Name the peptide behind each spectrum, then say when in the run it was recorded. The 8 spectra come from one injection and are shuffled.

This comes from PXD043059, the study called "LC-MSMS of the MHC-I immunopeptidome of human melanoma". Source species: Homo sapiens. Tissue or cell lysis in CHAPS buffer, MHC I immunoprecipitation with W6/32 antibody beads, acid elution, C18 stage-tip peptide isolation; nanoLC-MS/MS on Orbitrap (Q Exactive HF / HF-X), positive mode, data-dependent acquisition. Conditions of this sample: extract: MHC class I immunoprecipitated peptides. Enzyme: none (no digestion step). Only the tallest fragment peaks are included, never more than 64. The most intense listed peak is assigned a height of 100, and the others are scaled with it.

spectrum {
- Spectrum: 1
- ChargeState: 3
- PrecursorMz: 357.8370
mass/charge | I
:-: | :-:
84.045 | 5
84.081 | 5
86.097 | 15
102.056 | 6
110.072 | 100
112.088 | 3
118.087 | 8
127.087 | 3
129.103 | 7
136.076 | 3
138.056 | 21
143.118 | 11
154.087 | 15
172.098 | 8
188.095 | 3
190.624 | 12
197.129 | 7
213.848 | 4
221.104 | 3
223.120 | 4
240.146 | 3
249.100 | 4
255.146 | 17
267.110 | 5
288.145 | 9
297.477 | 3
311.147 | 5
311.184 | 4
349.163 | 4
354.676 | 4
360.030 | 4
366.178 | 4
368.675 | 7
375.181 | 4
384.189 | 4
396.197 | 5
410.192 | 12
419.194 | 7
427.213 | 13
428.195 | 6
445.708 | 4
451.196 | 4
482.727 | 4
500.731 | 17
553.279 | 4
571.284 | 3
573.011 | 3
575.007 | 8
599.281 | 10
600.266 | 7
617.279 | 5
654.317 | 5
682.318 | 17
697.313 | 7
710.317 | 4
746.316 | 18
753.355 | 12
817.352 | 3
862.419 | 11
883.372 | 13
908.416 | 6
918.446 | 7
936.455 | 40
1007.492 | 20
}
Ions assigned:
84.05	Imm-E-H2O
102.06	Imm-E
110.07	Imm-H
112.09	Imm-R-NH3
118.09	y1
188.10	b3(2+)
255.15	y2
311.18	b3-CH4SO
349.16	y6(2+)
366.18	y3-H2O
375.18	b3
384.19	y3
427.21	y7(2+)
500.73	y8(2+)
600.27	y5
697.31	y6
753.36	b7-CH4SO
817.35	b7
936.46	y8-CH4SO
Possible sequences:
1. AM[Oxidation]RPSEEHV: very high
Recorded at 22.8 min

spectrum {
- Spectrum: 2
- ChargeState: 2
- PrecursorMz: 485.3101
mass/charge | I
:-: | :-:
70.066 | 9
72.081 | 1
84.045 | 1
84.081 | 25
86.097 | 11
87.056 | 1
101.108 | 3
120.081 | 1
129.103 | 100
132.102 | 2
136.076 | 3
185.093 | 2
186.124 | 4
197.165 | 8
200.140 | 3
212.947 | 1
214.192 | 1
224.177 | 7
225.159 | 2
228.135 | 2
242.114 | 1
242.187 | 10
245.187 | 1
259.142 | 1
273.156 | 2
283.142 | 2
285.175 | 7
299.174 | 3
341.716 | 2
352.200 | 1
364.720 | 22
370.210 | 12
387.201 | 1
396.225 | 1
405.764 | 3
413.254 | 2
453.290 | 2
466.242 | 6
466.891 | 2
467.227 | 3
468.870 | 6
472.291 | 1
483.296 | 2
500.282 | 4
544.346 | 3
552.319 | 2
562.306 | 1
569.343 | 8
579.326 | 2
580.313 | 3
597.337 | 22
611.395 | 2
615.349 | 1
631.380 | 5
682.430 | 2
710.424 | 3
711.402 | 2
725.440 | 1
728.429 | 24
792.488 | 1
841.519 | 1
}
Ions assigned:
70.07	Imm-P
84.08	Imm-K-NH3
86.10	Imm-L/I
87.06	Imm-N
101.11	a1
132.10	y1
214.19	a2
224.18	b2-H2O
225.16	b2-NH3
242.11	internal-PSG
242.19	b2
245.19	y2
273.16	internal-SGK
364.72	y7(2+)
370.21	internal-PSGK
387.20	internal-SGKN
413.25	internal-GKNI
483.30	b5
544.35	y5
597.34	internal-PSGKNI
611.40	b6
631.38	y6
710.42	y7-H2O
711.40	y7-NH3
725.44	b7
728.43	y7
841.52	y8
Possible sequences:
1. KLPSGKNIL: very high
Recorded at 48.1 min

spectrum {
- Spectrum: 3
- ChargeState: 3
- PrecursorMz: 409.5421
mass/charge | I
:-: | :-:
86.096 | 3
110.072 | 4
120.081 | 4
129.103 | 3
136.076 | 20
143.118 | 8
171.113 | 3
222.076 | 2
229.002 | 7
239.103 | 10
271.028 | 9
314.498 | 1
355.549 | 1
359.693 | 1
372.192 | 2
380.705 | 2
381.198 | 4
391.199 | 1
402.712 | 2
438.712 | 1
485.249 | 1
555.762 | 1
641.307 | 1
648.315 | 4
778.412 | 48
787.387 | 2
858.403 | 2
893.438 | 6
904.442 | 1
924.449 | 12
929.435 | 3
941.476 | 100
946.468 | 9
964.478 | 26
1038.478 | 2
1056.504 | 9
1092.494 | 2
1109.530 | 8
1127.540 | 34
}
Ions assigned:
110.07	Imm-H
120.08	Imm-F
136.08	Imm-Y
143.12	a2
171.11	b2
314.50	y6(3+)
402.71	y5(2+)
555.76	y8-NH3(2+)
648.32	y4
787.39	y5-NH3
924.45	y6-NH3
941.48	y6
1056.50	y7
1109.53	y8-H2O
1127.54	y8
Possible sequences:
1. VADHRFYRY: very high
Recorded at 37.1 min

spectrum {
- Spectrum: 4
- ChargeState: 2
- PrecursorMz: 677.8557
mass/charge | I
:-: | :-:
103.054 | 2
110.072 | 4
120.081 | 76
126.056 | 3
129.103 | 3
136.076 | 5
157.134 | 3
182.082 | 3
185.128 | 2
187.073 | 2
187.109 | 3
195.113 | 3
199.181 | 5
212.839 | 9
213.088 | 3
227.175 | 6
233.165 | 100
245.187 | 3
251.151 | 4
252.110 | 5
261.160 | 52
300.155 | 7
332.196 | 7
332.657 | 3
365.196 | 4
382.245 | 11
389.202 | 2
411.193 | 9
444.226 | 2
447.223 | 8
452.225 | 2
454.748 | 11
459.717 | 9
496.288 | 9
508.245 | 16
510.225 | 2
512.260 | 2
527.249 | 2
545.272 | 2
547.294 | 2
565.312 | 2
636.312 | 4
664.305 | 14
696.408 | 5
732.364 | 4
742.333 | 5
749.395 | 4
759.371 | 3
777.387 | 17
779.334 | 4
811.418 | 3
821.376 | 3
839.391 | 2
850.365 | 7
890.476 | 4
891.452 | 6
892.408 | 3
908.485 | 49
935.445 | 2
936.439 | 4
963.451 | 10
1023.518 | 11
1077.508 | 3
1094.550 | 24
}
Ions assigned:
110.07	Imm-H
120.08	Imm-F
157.13	internal-LA-CO
185.13	internal-LA
187.07	internal-AD
213.09	internal-DP
227.18	y2-H2O
233.17	a2
245.19	y2
251.15	internal-HL
252.11	internal-NH
261.16	b2
300.16	internal-LAD
332.20	b3
365.20	internal-NHL
382.25	y3
447.22	b4
452.23	internal-TVNH
454.75	y8(2+)
496.29	y4
512.26	y9(2+)
527.25	internal-PDTVN
664.31	internal-PDTVNH
696.41	y6
742.33	b7-H2O
890.48	y8-H2O
891.45	y8-NH3
908.49	y8
1023.52	y9
1077.51	y10-NH3
1094.55	y10
Possible sequences:
1. FLADPDTVNHLL: very high
Recorded at 86.3 min

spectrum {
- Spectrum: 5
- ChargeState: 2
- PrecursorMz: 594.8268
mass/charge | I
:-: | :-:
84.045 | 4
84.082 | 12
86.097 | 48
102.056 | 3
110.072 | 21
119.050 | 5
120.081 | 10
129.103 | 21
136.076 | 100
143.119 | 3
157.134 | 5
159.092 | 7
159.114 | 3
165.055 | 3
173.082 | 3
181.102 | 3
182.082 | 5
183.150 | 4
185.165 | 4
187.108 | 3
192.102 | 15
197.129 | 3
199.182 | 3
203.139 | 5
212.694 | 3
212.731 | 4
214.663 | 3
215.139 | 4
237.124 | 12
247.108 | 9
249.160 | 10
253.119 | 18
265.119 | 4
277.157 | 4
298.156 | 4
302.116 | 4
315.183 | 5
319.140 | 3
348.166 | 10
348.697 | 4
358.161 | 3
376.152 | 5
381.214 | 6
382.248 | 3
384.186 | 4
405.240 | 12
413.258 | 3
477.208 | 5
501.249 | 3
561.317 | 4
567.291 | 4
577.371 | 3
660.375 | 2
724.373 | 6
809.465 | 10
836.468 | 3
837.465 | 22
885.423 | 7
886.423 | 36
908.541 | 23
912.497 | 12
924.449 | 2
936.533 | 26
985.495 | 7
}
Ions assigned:
84.05	Imm-Q-NH3
86.10	Imm-L/I
136.08	Imm-Y
249.16	a2
253.12	y2
277.16	b2
561.32	b4
724.37	b5
809.47	a6
837.47	b6
908.54	a7
912.50	y7
936.53	b7
Possible sequences:
1. YIQRYLVYA: high
Recorded at 70.0 min

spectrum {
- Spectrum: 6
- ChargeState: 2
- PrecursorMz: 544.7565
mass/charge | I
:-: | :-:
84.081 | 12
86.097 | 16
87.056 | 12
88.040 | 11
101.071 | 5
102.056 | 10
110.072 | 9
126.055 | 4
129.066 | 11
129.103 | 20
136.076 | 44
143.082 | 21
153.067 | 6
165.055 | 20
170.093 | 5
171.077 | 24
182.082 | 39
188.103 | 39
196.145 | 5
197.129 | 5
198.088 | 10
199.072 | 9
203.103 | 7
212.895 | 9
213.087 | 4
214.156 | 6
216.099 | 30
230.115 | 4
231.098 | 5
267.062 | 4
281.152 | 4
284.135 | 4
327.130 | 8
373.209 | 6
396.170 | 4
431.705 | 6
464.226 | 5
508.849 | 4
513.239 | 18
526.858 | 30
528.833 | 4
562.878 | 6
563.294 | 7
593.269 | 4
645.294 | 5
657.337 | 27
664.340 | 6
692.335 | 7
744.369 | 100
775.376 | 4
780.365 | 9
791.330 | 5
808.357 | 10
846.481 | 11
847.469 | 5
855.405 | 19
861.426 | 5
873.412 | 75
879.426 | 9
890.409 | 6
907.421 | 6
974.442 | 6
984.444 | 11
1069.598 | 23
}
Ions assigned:
87.06	a1
102.06	Imm-E
136.08	Imm-Y
182.08	y1
188.10	a2
198.09	b2-H2O
199.07	b2-NH3
203.10	internal-TE-CO
213.09	internal-TE-H2O
216.10	b2
231.10	internal-TE
281.15	y2
327.13	b3-H2O
396.17	b7-NH3(2+)
464.23	internal-SGRY
645.29	b6
657.34	y5
744.37	y6
780.37	a7
791.33	b7-NH3
808.36	b7
855.41	y7-H2O
873.41	y7
890.41	b8-NH3
907.42	b8
974.44	y8
Possible sequences:
1. NTESGRYVY: very high
Recorded at 39.8 min

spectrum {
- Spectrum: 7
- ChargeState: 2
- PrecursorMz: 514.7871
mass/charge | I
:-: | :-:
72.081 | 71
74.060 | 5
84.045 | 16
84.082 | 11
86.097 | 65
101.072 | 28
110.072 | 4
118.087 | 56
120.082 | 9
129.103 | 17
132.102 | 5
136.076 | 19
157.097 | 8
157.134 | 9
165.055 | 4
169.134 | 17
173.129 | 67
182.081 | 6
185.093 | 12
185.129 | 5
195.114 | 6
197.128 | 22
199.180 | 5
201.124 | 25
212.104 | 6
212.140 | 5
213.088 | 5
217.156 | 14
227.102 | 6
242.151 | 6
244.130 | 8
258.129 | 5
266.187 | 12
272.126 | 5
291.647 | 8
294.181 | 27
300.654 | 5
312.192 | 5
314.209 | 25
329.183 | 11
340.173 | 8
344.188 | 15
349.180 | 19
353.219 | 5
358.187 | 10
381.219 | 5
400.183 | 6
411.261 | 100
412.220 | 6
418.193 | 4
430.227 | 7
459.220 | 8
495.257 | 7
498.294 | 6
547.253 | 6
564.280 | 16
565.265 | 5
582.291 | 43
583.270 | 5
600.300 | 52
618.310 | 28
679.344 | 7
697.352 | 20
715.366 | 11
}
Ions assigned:
72.08	Imm-V
74.06	Imm-T
84.05	Imm-Q-NH3
86.10	Imm-L/I
101.07	Imm-Q
118.09	y1
157.10	internal-SP-CO
169.13	internal-PV-CO
173.13	a2
185.09	internal-SP
195.11	internal-PP
197.13	internal-PV
201.12	b2
217.16	y2
242.15	internal-LQ
294.18	internal-PPV
314.21	y3
329.18	b3
411.26	y4
412.22	b4-H2O
418.19	internal-QTTS
430.23	b4
498.29	y5
600.30	b6-H2O
618.31	b6
697.35	b7-H2O
715.37	b7
Possible sequences:
1. SLQTTSPPVV: very high
Recorded at 64.1 min

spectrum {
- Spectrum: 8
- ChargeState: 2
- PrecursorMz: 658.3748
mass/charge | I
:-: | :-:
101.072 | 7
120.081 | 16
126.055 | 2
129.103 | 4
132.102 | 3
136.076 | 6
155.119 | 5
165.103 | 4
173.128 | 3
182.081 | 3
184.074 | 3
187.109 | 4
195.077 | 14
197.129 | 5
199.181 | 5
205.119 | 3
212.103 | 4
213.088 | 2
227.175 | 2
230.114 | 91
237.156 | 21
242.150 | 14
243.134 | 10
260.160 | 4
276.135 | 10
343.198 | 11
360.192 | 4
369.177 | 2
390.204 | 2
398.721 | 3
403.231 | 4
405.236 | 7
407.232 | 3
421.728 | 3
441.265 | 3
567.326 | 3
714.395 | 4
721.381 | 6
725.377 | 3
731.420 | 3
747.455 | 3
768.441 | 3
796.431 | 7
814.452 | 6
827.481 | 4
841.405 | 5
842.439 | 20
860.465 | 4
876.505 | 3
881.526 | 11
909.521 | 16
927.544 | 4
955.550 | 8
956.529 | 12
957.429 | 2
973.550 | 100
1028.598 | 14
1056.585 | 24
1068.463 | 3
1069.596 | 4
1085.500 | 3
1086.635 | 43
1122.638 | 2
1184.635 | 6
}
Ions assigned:
101.07	Imm-Q
120.08	Imm-F
132.10	y1
212.10	b2-H2O
213.09	b2-NH3
230.11	b2
242.15	y2-H2O
243.13	y2-NH3
260.16	y2
276.14	internal-FQ
343.20	b3
390.20	y3-NH3
398.72	b7(2+)
407.23	y3
567.33	internal-PERAI
714.40	internal-PERAIF
747.46	y6
768.44	a7
796.43	b7
876.51	y7
881.53	a8
909.52	b8
955.55	y8-H2O
956.53	y8-NH3
973.55	y8
1028.60	a9
1056.59	b9
1069.60	y9-NH3
1086.64	y9
1184.64	b10
Possible sequences:
1. TQLPERAIFQI: very high
Recorded at 85.1 min